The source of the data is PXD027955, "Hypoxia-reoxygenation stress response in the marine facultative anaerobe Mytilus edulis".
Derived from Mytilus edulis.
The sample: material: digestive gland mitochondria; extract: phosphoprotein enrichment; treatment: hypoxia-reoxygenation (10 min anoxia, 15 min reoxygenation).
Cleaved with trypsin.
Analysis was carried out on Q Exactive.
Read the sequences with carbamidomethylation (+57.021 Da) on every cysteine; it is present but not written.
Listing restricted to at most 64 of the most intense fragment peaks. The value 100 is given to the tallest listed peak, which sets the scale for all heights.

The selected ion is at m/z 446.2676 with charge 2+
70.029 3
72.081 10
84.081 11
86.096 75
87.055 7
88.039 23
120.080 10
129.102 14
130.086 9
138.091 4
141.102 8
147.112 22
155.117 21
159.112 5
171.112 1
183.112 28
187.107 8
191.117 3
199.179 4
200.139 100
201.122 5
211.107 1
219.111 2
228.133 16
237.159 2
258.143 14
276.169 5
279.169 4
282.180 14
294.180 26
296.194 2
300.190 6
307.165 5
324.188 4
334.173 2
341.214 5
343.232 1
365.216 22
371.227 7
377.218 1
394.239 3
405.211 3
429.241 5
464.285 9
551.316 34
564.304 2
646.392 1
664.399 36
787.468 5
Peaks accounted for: 147.112: y1 +K, 294.180: y2 +F, 365.216: y3 +A, 464.285: y4 +V, 551.316: y5 +S, 664.399: y6 +L, 228.133: b2 +NL, 341.214: b3 +L, 129.102: y1-H2O, 130.086: y1-NH3, 276.169: y2-H2O, 646.392: y6-H2O, 211.107: b2-NH3, 324.188: b3-NH3, 87.055: a1, 200.139: a2, 159.112: internal SV-CO, 171.112: internal VA, 183.112: internal LS-H2O, 187.107: internal SV, 191.117: internal AF-CO, 201.122: internal LS, 219.111: internal AF, 258.143: internal SVA, 282.180: internal LSV-H2O, 300.190: internal LSV, 371.227: internal LSVA, 405.211: internal SVAF, 72.081: immonium V, 84.081: immonium K-NH3, 86.096: immonium L/I, 120.080: immonium F
Sequence: NLLSVAFK
Match probability: 0.99
Other possibilities: none found
Mods: none; Chemical formula: C42H70N10O11; Precursor mass error: -2.1 ppm; Intensity explained: 84%; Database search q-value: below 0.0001; Taxon: Mytilus edulis; Stretches of unproven order: N1-L2